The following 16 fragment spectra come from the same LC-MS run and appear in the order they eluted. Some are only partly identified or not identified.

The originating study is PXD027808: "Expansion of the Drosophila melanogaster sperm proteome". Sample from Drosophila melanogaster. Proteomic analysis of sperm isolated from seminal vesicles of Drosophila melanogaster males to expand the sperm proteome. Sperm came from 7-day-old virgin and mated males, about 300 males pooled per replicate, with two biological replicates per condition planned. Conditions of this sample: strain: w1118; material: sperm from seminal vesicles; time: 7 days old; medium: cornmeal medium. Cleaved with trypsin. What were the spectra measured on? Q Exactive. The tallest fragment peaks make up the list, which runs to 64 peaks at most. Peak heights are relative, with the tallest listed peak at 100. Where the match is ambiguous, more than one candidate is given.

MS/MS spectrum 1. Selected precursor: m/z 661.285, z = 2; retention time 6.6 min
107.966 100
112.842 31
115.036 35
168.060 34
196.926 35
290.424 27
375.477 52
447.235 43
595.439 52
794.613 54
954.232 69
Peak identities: no assignments
Sequence: no confident match

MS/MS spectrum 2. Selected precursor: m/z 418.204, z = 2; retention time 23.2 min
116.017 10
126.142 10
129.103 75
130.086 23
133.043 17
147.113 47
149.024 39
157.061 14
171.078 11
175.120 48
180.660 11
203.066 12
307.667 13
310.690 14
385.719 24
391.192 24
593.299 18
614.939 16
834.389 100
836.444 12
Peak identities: no assignments
Sequence: unknown

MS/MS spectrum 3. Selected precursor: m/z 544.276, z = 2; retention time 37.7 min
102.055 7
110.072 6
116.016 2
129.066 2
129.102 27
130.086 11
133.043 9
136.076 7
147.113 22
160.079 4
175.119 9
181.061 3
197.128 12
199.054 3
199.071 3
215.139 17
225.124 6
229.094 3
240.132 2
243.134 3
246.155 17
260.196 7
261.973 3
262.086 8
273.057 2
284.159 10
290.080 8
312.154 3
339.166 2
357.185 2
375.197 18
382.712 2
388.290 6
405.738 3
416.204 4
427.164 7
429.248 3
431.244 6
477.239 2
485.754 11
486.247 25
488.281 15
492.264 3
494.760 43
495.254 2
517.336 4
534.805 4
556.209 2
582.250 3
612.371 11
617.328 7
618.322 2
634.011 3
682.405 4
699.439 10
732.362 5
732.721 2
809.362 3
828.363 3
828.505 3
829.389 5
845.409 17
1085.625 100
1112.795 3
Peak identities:
375.197  y3
246.155  y2
215.139  a2
845.409  y7
488.281  y4
175.119  y1
102.055  a1
617.328  y5
225.124  b2-H2O
582.250  b5-H2O
243.134  b2
339.166  b3-H2O
357.185  y3-H2O
Sequence: ELNNEIEAR, probability 90%

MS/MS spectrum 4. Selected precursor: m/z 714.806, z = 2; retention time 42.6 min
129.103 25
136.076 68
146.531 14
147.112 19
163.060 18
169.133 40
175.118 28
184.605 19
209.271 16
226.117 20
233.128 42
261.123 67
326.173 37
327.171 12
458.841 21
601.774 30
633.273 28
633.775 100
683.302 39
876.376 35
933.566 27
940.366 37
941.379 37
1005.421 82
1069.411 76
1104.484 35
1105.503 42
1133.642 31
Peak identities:
1005.421  y8-CH4SO
1069.411  y8
136.076  imm. Y
261.123  b2
233.128  a2
940.366  y7
1104.484  y9-CH4SO
876.376  b7
175.118  y1
633.273  y10++
Sequence: YPVEC(cam)VQC(cam)M(ox)AR, probability 90%

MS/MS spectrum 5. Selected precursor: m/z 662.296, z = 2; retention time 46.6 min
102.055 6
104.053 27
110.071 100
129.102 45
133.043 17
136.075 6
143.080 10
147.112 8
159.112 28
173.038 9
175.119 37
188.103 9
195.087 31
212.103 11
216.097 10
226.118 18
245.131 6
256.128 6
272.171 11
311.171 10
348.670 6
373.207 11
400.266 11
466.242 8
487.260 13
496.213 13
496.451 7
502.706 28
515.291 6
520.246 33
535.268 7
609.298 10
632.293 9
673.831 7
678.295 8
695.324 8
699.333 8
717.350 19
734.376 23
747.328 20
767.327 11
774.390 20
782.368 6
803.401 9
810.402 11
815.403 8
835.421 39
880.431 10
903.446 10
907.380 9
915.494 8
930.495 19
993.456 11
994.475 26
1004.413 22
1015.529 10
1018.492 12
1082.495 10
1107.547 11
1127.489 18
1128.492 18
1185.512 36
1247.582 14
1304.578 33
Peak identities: no assignments
Sequence: unknown

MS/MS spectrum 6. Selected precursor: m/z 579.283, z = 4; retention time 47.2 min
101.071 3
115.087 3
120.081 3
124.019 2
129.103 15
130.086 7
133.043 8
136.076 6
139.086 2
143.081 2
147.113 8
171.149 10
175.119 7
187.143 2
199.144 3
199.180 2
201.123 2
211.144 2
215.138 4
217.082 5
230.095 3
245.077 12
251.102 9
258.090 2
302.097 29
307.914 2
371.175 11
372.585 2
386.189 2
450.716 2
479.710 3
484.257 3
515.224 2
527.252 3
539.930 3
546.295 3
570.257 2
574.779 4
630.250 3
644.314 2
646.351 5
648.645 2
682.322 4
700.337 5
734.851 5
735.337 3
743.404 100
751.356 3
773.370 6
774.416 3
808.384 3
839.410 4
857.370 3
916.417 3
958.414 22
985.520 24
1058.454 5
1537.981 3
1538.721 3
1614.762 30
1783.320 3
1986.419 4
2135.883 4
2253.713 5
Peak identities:
1614.762  y13
985.520  y8
129.103  y1-H2O
371.175  b3
147.113  y1
133.043  a1
130.086  y1-NH3
700.337  b6
574.779  parent-H2O++++
682.322  b6-H2O
230.095  a2
484.257  b4
630.250  int PC(cam)KED
648.645  y16+++
515.224  int PC(cam)KE
258.090  b2
Sequence: C(cam)PLITDPC(cam)KEDPC(cam)ERPAKK, probability 90%

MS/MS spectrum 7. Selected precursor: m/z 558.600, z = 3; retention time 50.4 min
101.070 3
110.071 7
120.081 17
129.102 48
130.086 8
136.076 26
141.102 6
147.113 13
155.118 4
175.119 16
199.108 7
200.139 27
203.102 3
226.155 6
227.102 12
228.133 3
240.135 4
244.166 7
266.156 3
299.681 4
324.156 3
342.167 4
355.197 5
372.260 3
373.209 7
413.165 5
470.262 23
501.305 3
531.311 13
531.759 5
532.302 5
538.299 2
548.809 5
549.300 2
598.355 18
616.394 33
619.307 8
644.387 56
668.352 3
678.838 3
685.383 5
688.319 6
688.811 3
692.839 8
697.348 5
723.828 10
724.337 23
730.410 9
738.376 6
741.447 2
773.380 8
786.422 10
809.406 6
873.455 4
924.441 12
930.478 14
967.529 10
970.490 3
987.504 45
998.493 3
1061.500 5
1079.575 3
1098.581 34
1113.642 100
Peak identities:
200.139  a2
136.076  imm. Y
175.119  y1
924.441  y8
723.828  y13++
110.071  imm. H
738.376  y6
809.406  y7
688.319  y12++
1061.500  y9
228.133  b2
101.070  imm. Q
538.299  y4
Sequence: NIAGQEHDAAEYISR, probability 95%
Probably mixed in: KPEDNLKPEGEFYSPEKPK/4 at m/z 558.79, with y1 147.113, b2 226.155, y2 244.166, b3 355.197, y3 372.260, y4 501.305, y5 598.355, y6 685.383, b6 697.348

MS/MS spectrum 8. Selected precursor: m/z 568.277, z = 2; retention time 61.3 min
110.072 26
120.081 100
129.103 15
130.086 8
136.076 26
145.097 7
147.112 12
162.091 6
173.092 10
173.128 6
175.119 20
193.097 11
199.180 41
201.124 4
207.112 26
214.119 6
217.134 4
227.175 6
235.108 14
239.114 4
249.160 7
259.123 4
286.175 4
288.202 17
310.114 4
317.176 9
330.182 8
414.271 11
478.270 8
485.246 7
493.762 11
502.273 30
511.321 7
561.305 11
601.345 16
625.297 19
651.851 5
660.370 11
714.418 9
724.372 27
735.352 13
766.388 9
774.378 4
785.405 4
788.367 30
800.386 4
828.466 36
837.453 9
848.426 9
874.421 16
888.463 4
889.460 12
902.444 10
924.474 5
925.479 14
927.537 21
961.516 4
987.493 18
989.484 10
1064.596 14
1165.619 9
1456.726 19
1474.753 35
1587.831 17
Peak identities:
120.081  imm. F
788.367  y6
724.372  y6-CH4SO
207.112  a2
136.076  imm. Y
625.297  y5
129.103  y1-H2O
235.108  b2
147.112  y1
561.305  y5-CH4SO
414.271  y4-CH4SO
837.453  y7-CH4SO
478.270  y4
130.086  y1-NH3
330.182  b3-H2O
Sequence: FSLYM(ox)AM(ox)LK, probability 85%
Probably mixed in: LLGDHTHVNLVNVNR/3 at m/z 567.64, with y1 175.119, b2 227.175, y4 502.273, y5 601.345, y7 828.466, y8 927.537, b9 987.493, y9 1064.596, y13 1474.753, y14 1587.831

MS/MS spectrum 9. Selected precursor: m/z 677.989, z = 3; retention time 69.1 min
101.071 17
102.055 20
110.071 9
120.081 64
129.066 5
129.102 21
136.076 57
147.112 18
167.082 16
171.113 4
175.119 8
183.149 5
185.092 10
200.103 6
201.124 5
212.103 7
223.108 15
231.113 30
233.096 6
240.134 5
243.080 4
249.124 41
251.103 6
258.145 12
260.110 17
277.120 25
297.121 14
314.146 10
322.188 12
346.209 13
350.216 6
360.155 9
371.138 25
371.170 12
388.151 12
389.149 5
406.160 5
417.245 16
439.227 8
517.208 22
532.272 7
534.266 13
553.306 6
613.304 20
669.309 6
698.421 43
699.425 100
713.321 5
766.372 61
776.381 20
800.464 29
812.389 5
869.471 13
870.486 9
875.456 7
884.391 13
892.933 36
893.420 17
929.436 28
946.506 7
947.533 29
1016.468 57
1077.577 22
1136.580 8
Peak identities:
120.081  imm. F
766.372  y7
1016.468  y9
136.076  imm. Y
929.436  y8
371.138  b3-H2O
129.102  y1-H2O
102.055  a1
147.112  y1
101.071  imm. Q
417.245  y4
346.209  y3
884.391  b8-H2O
258.145  y2-NH3
314.146  int QGQ
532.272  y5
233.096  a2
389.149  b3
243.080  b2-H2O
Sequence: EMQGQLNTLSYSFDAAQK via the M+1 peak, probability 90%

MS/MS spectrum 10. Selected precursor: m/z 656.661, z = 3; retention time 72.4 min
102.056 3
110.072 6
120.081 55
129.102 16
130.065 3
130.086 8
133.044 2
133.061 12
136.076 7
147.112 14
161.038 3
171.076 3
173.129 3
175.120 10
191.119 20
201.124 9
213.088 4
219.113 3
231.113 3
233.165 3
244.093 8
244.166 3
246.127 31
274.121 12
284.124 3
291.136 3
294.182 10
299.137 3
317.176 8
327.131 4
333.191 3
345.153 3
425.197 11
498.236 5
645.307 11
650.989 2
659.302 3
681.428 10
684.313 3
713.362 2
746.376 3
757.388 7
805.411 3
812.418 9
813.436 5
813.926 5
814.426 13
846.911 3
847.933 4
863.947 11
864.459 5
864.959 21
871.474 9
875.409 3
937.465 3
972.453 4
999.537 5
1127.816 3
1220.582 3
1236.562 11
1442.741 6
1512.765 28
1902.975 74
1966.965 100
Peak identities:
120.081  imm. F
246.127  a2
274.121  b2
645.307  y5
175.120  y1
812.418  y14++
871.474  y7
110.072  imm. H
999.537  y8
498.236  y4
847.933  y15++
345.153  b3
284.124  int APD
133.044  a1
650.989  parent-NH3+++
Sequence: C(cam)IAPDANNLQLIFAHDR, probability 90%

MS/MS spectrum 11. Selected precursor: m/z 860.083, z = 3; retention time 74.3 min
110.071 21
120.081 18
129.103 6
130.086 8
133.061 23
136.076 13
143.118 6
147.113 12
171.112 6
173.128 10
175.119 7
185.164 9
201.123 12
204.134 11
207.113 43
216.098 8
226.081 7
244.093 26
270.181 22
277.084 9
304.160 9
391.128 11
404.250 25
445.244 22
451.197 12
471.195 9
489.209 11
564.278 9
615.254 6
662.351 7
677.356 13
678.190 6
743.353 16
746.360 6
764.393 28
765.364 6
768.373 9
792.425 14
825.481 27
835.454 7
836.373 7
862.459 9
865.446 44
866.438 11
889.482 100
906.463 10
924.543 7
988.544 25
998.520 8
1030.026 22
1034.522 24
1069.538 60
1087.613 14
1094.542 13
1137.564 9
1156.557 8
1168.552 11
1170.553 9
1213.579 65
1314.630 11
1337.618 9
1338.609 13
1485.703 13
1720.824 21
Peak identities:
889.482  y8
825.481  y8-CH4SO
244.093  b2
988.544  y9
1030.026  y19++
445.244  y8++
110.071  imm. H
792.425  y7
1087.613  y10
1094.542  y20++
136.076  imm. Y
147.113  y1
391.128  b3
862.459  y16++
216.098  a2
130.086  y1-NH3
836.373  b15-H2O++
226.081  b2-H2O
924.543  y9-CH4SO
129.103  y1-H2O
Sequence: DQM(ox)EGDYSGIEHLVVPGVM(ox)QTIK, probability 90%
Probably mixed in: VLGLGDMGANAM(ox)GISLGK/2 at m/z 860.44, with y2 204.134, b3 270.181, y4 404.250, y9 906.463, y11 1034.522, y14 1337.618

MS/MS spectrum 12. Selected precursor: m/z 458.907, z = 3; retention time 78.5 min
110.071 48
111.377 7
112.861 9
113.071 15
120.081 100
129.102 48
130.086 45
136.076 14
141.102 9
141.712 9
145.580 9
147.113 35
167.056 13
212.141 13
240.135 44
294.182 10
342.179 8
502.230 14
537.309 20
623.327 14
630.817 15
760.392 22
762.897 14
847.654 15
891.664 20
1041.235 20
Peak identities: no assignments
Sequence: none found

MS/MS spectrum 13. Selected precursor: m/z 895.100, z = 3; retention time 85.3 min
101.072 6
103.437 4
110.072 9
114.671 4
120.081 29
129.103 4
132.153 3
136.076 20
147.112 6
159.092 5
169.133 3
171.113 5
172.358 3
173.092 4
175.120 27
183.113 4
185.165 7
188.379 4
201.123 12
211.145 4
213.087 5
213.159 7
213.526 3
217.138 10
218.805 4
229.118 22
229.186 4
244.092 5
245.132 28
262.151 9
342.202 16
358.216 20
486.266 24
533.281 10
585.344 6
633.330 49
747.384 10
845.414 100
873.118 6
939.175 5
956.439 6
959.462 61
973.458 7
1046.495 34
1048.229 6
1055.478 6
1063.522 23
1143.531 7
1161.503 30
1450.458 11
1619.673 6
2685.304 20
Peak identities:
845.414  y7
633.330  y5
120.081  imm. F
245.132  b2
175.120  y1
486.266  y4
229.118  int LD
358.216  b3
201.123  int LD-CO
217.138  a2
213.159  int LV
185.165  int LV-CO
956.439  y8-NH3
101.072  imm. Q
585.344  b5
244.092  int DQ
213.087  int PD
Sequence: MLLVQSADQM(ox)LDFTTQPDFPVDR, probability 90%

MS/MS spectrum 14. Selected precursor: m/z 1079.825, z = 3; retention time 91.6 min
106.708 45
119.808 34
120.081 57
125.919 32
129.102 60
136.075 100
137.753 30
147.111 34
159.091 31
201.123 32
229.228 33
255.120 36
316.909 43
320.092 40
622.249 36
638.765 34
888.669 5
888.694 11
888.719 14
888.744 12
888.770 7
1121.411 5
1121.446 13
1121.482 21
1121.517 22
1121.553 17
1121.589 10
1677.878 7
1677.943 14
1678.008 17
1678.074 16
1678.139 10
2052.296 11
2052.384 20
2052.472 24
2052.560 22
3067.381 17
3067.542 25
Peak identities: no assignments
Sequence: none found

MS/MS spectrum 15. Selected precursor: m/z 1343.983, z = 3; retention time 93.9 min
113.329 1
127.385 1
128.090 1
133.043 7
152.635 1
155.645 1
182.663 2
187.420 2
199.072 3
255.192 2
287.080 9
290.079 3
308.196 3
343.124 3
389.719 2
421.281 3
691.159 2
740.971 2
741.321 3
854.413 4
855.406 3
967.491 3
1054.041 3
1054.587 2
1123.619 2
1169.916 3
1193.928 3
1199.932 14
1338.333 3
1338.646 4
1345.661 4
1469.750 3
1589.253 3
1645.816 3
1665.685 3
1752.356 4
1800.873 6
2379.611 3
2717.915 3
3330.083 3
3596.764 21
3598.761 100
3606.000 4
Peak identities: no assignments
Sequence: not identified

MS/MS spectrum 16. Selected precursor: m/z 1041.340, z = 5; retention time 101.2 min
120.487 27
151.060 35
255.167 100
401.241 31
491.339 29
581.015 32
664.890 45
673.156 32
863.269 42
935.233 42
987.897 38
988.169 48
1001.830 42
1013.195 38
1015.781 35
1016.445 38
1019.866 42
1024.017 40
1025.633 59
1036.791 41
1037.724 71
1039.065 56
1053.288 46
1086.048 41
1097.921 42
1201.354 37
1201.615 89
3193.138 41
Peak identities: no assignments
Sequence: not identified